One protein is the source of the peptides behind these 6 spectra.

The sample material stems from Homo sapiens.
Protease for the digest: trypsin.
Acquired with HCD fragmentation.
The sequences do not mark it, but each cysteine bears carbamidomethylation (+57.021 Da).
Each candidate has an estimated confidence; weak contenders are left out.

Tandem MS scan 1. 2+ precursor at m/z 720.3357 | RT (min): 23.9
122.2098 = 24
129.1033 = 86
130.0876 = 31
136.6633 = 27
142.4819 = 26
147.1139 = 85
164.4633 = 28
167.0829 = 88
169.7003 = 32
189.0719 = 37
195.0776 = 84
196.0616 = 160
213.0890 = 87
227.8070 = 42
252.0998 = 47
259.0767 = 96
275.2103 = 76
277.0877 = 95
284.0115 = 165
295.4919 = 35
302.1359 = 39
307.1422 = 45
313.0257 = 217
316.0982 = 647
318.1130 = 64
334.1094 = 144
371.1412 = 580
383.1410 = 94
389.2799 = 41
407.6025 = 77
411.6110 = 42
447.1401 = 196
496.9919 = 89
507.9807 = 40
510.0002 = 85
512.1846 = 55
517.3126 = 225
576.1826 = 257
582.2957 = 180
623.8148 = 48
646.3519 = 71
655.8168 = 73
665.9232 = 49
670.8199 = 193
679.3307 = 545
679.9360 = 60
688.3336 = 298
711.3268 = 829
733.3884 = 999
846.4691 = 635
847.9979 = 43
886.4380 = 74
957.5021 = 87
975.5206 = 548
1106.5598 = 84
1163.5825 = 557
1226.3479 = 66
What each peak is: y1 +K = 147.1139, y2 +K = 275.2103, y4 +NQ = 517.3126, y5 +E = 646.3519, y6 +S = 733.3884, y7 +I = 846.4691, y8 +E = 975.5206, y9 +M = 1106.5598, y10 +G = 1163.5825, y10++ = 582.2957, y11++ +M[Oxidation] = 655.8168, b2 +EM[Oxidation] = 277.0877, b3 +G = 334.1094, y1-H2O = 129.1033, y1-NH3 = 130.0876, y8-H2O = 957.5021, y11-CH4SO++ = 623.8148, b2-CH4SO = 213.0890, b2-H2O = 259.0767, b3-H2O = 316.0982, b4-H2O = 447.1401, b5-H2O = 576.1826, parent-CH4SO++ = 688.3336, parent-H2O++ = 711.3268, internal GM = 189.0719, internal GME = 318.1130
What it could be:
1) EM[Oxidation]GMEISENQKK 0.99

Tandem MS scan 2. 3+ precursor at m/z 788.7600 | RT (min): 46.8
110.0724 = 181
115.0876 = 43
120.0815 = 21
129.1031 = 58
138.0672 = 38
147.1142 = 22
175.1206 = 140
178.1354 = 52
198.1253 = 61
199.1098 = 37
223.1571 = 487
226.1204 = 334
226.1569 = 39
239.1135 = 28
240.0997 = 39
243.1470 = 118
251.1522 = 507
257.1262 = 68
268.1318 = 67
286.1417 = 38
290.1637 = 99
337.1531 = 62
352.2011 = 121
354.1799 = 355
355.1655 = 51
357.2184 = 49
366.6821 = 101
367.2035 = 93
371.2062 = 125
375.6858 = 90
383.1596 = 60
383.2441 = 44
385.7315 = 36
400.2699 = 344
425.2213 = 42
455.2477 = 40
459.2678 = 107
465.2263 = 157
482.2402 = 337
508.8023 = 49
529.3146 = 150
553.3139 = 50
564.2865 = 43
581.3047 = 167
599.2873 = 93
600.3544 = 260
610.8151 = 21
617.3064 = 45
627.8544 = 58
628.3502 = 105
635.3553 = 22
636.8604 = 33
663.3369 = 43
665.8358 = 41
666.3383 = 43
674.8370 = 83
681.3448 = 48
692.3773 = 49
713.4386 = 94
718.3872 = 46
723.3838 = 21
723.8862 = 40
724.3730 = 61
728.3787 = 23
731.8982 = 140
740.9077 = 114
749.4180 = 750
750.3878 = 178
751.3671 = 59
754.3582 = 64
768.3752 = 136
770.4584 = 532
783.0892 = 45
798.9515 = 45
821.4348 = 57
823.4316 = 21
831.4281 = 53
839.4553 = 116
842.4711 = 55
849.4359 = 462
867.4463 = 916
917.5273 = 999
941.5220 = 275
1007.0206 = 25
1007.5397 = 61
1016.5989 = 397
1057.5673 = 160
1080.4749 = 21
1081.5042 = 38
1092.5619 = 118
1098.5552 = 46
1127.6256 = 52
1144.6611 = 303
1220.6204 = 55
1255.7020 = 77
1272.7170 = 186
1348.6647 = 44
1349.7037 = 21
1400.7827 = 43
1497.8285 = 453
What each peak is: y1 +R = 175.1206, y3 +PK = 400.2699, y4 +E = 529.3146, y5 +A = 600.3544, y6 +L = 713.4386, y6++ = 357.2184, y7 +G = 770.4584, y7++ = 385.7315, y8 +F = 917.5273, y8++ = 459.2678, y9 +V = 1016.5989, y9++ = 508.8023, y10 +Q = 1144.6611, y11 +Q = 1272.7170, y11++ = 636.8604, y12 +Q = 1400.7827, y13 +P = 1497.8285, y13++ = 749.4180, y14++ +V = 798.9515, y15++ +S = 842.4711, y17++ +PT = 941.5220, y19++ +TM = 1057.5673, b2 +HI = 251.1522, b3 +T = 352.2011, b6 +MPT = 681.3448, b7 +S = 768.3752, b8 +V = 867.4463, b10 +PQ = 1092.5619, b11 +Q = 1220.6204, b11++ = 610.8151, b12++ +Q = 674.8370, b13++ +V = 724.3730, y3-NH3 = 383.2441, y10-NH3 = 1127.6256, y11-NH3 = 1255.7020, y11-H2O++ = 627.8544, y11-NH3++ = 628.3502, y12-NH3++ = 692.3773, y13-NH3++ = 740.9077, b6-H2O = 663.3369, b7-H2O++ = 375.6858, b8-H2O = 849.4359, b8-H2O++ = 425.2213, b12-H2O++ = 665.8358, a2 = 223.1571, a8 = 839.4553, parent-NH3+++ = 783.0892, internal PQ-CO = 198.1253, internal PT = 199.1098, internal PQ = 226.1204, internal PK = 226.1569, internal QQ = 257.1262, internal PTS-H2O = 268.1318, internal PTS = 286.1417, internal PQQ = 354.1799, internal PQQQ = 482.2402, internal PQQQV = 581.3047, internal PQQQVF = 728.3787, imm. H = 110.0724, imm. F = 120.0815, b12-H2O++ iso1 = 666.3383
What it could be:
1) HITMPTSVPQQQVFGLAEPKR 0.99

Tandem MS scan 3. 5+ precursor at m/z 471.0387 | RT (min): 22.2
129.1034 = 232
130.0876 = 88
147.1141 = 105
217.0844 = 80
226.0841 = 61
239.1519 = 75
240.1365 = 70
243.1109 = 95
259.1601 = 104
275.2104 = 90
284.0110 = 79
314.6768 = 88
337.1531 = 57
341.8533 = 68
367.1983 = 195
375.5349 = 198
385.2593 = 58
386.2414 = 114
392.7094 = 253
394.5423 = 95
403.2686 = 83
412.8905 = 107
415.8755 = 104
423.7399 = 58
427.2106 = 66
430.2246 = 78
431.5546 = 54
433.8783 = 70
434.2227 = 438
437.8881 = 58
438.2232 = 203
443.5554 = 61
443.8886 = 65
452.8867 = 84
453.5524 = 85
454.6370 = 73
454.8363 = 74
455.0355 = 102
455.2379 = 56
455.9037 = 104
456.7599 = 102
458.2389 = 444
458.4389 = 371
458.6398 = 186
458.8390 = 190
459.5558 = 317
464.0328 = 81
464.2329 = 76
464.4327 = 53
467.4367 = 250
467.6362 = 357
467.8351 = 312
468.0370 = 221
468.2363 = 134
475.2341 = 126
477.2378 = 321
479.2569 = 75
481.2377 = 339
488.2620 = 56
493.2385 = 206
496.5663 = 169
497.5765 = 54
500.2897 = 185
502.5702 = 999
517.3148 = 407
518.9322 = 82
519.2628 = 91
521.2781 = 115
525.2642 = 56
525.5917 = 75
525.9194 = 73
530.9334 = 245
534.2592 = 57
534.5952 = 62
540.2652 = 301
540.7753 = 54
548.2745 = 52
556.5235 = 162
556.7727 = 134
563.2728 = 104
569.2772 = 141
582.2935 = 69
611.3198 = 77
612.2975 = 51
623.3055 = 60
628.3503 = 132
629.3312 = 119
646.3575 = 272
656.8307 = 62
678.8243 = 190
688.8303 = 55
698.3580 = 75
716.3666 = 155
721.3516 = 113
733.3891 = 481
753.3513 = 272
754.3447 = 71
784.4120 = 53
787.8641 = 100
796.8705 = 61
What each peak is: y1 +K = 147.1141, y2 +K = 275.2104, y3 +Q = 403.2686, y4 +N = 517.3148, y4++ = 259.1601, y5 +E = 646.3575, y6 +S = 733.3891, y6++ = 367.1983, y7++ +I = 423.7399, y8++ +E = 488.2620, y10++ +GM = 582.2935, b6 = 784.4120, b6++ = 392.7094, b7++ +K = 456.7599, b8++ +E = 521.2781, b10++ +M[Oxidation]G = 623.3055, b10+++ = 415.8755, b11++ +M = 688.8303, b11+++ = 459.5558, b12++ +E = 753.3513, b12+++ = 502.5702, b13+++ +I = 540.2652, b14+++ +S = 569.2772, y1-H2O = 129.1034, y1-NH3 = 130.0876, y3-H2O = 385.2593, y3-NH3 = 386.2414, y4-NH3 = 500.2897, y5-H2O = 628.3503, y5-NH3 = 629.3312, y5-H2O++ = 314.6768, y6-NH3 = 716.3666, y8-H2O++ = 479.2569, parent-CH4SO^5 = 458.2389, parent-H2O^5 = 467.4367, parent-NH3^5 = 467.6362, internal SE = 217.0844, internal NQ = 243.1109, parent-CH4SO^5 iso1 = 458.4389, parent-CH4SO^5 iso2 = 458.6398, parent-CH4SO^5 iso3 = 458.8390, parent-NH3^5 iso1 = 467.8351, parent-NH3^5 iso2 = 468.0370, parent-NH3^5 iso3 = 468.2363
What it could be:
1) RRVQEDKEM[Oxidation]GMEISENQKK 0.95

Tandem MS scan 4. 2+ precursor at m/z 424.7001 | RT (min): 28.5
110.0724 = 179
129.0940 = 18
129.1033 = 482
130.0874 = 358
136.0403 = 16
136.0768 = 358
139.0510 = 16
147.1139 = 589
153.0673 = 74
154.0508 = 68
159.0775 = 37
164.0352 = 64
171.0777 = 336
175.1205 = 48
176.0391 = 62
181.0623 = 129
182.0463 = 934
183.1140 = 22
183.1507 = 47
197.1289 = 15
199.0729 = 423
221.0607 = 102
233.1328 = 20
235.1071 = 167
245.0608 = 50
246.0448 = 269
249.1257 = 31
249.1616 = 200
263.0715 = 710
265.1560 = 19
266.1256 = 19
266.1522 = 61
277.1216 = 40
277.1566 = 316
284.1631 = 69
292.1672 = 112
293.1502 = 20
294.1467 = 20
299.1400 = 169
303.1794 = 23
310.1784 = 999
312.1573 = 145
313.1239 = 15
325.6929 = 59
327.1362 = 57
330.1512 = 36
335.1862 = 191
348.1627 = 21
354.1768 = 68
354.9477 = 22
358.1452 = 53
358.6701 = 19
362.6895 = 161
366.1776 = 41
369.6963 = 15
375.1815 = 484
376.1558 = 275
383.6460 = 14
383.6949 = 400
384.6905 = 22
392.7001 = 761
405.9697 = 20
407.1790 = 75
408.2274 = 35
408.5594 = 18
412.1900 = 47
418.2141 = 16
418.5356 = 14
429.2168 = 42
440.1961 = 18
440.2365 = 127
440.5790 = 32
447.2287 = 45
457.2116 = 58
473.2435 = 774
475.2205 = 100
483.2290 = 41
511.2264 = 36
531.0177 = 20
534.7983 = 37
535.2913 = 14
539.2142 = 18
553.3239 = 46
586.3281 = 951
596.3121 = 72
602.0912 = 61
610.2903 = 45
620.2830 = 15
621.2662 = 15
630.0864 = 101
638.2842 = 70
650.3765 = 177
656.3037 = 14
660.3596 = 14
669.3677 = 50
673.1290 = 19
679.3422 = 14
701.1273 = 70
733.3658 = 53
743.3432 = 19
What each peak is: y1 +K = 147.1139, y2 +Y = 310.1784, y3 +Y = 473.2435, y4 +L = 586.3281, y5 +M[Oxidation] = 733.3658, b2 +DM[Oxidation] = 263.0715, b3 +L = 376.1558, y1-H2O = 129.1033, y1-NH3 = 130.0874, y2-H2O = 292.1672, y2-NH3 = 293.1502, y5-CH4SO = 669.3677, y5-NH3++ = 358.6701, b2-CH4SO = 199.0729, b2-H2O = 245.0608, b3-CH4SO = 312.1573, b3-H2O = 358.1452, b4-CH4SO = 475.2205, b5-CH4SO = 638.2842, a3 = 348.1627, parent-CH4SO++ = 392.7001, imm. Y = 136.0768
What it could be:
1) DM[Oxidation]LYYK 0.99

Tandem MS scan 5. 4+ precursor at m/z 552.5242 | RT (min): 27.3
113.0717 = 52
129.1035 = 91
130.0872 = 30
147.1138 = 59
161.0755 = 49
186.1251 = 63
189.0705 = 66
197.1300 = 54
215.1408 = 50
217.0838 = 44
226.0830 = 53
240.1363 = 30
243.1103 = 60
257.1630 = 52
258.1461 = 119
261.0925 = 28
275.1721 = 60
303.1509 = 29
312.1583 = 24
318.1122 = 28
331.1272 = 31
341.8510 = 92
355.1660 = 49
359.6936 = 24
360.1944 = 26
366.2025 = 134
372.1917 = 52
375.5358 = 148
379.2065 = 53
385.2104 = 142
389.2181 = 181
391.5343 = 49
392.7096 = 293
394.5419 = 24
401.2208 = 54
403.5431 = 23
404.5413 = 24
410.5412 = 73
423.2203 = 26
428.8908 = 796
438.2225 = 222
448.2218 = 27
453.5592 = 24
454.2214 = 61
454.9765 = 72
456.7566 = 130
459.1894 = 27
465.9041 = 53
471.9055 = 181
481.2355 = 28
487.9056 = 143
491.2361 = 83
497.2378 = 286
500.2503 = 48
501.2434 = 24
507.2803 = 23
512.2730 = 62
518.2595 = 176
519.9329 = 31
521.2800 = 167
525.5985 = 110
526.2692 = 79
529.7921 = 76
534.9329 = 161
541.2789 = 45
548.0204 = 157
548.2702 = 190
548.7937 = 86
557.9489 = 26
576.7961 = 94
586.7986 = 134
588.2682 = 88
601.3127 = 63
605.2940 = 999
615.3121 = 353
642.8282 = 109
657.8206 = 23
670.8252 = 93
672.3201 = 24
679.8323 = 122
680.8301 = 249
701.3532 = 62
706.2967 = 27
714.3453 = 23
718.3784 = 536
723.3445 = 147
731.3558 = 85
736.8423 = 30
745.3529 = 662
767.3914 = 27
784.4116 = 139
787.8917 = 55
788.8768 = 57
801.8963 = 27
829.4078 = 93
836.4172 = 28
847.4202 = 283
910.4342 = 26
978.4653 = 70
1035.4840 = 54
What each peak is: y1 +K = 147.1138, y2 +Q = 275.1721, y3 +N = 389.2181, y4 +E = 518.2595, y5 +S = 605.2940, y5++ = 303.1509, y6 +I = 718.3784, y6++ = 359.6936, y7 +E = 847.4202, y8 +M = 978.4653, y9 +G = 1035.4840, b6 = 784.4116, b6++ = 392.7096, b7++ +K = 456.7566, b8++ +E = 521.2800, b9++ +M = 586.7986, b9+++ = 391.5343, b10++ +G = 615.3121, b10+++ = 410.5412, b11++ +M = 680.8301, b11+++ = 454.2214, b12++ +E = 745.3529, b12+++ = 497.2378, b13++ +I = 801.8963, b13+++ = 534.9329, y1-H2O = 129.1035, y1-NH3 = 130.0872, y2-H2O = 257.1630, y2-NH3 = 258.1461, y3-NH3 = 372.1917, y4-H2O = 500.2503, y5-NH3 = 588.2682, y6-NH3 = 701.3532, y7-H2O = 829.4078, b6-NH3 = 767.3914, b8-H2O++ = 512.2730, b11-NH3++ = 672.3201, b12-NH3++ = 736.8423, b14-H2O++ = 836.4172, parent-H2O++++ = 548.0204, parent-NH3++++ = 548.2702, internal MG-CO = 161.0755, internal MG = 189.0705, internal SE = 217.0838, internal NQ = 243.1103, internal EM = 261.0925, internal EMG = 318.1122, internal SEN = 331.1272, internal SENQ = 459.1894
What it could be:
1) RRVQEDKEMGMEISENQK 0.99

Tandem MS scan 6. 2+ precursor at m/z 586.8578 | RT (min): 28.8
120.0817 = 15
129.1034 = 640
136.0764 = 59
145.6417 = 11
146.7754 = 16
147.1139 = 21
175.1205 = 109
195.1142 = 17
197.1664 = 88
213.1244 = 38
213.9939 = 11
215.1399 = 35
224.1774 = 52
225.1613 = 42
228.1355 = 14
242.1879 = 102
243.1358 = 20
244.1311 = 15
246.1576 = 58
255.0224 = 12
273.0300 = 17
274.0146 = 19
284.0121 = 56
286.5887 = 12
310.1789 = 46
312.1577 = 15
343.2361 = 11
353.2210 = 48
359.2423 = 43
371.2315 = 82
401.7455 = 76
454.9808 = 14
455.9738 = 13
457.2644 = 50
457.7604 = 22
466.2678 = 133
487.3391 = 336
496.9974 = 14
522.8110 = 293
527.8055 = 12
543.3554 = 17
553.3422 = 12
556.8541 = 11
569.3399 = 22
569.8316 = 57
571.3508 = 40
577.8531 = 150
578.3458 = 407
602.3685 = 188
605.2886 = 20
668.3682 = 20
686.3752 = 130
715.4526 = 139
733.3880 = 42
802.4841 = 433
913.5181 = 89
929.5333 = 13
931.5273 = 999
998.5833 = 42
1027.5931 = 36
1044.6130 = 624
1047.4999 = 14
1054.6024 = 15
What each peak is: y1 +R = 175.1205, y2 +A = 246.1576, y3 +I = 359.2423, y4 +K = 487.3391, y5 +D = 602.3685, y6 +I = 715.4526, y7 +S = 802.4841, y7++ = 401.7455, y8 +E = 931.5273, y8++ = 466.2678, y9 +L = 1044.6130, y9++ = 522.8110, b2 +KL = 242.1879, b3 +E = 371.2315, b5 +SI = 571.3508, b6 +D = 686.3752, y8-H2O = 913.5181, y8-H2O++ = 457.2644, y9-NH3 = 1027.5931, b2-H2O = 224.1774, b2-NH3 = 225.1613, b3-H2O = 353.2210, b5-H2O = 553.3422, b6-H2O = 668.3682, a3 = 343.2361, a5 = 543.3554, parent-H2O++ = 577.8531, parent-NH3++ = 578.3458, internal LE-CO = 215.1399, internal LE = 243.1358, internal DK = 244.1311
What it could be:
1) KLESIDKIAR 0.99

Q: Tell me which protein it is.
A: Spermatogenesis-associated protein 13 (SPATA13, Q96N96).

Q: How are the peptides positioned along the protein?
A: KLESIDKIAR (427-436), DMLYYK (494-499), RRVQEDKEMGMEISENQK (561-578), RRVQEDKEMGMEISENQKK (561-579), EMGMEISENQKK (568-579), HITMPTSVPQQQVFGLAEPKR (615-635).

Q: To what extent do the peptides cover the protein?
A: 56 out of 652 residues (9%).